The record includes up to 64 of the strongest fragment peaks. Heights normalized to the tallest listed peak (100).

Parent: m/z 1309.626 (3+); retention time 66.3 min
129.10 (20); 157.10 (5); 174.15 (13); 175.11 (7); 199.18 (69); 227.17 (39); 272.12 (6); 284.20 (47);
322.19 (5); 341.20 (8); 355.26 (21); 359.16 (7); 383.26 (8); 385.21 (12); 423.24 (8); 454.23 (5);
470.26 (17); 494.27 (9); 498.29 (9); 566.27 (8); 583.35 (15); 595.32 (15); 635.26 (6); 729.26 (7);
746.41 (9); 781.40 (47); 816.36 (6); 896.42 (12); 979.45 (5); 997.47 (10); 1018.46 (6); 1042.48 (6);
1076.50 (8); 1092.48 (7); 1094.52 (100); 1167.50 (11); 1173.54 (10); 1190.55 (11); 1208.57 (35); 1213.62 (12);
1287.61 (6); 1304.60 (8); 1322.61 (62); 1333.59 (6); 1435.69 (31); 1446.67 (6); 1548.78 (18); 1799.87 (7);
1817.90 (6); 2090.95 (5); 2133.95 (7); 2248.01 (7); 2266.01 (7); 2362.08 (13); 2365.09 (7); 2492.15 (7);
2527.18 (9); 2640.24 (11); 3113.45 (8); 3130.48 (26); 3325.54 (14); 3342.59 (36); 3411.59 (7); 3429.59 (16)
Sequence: IIGVDSPDGGTFQLYGHNENTYLINNPTDWTATFR [near certain]
Molecular formula: C176H256N46O57
Explained intensity: 73%
Annotated peaks: 322.19 (y2) | 423.24 (y3) | 494.27 (y4) | 595.32 (y5) | 781.40 (y6) | 896.42 (y7) | 997.47 (y8) | 1094.52 (y9) | 1208.57 (y10) | 1322.61 (y11) | 1435.69 (y12) | 1548.78 (y13) | 2527.18 (y21) | 2640.24 (y22) | 3130.48 (y27) | 3429.59 (y30) | 227.17 (b2) | 284.20 (b3) | 383.26 (b4) | 498.29 (b5) | 1287.61 (b13) | 2492.15 (b23) | 979.45 (y8-H2O) | 1190.55 (y10-H2O) | 1304.60 (y11-H2O) | 1173.54 (y20-H2O++) | 3113.45 (y27-NH3) | 3325.54 (y29-NH3) | 3411.59 (y30-H2O) | 2362.08 (b22-NH3) | 199.18 (a2) | 129.10 (internal GV-CO) | 157.10 (internal GV) | 272.12 (internal GVD) | 359.16 (internal GVDS) | 385.21 (internal IGVD)

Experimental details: Digest: trypsin.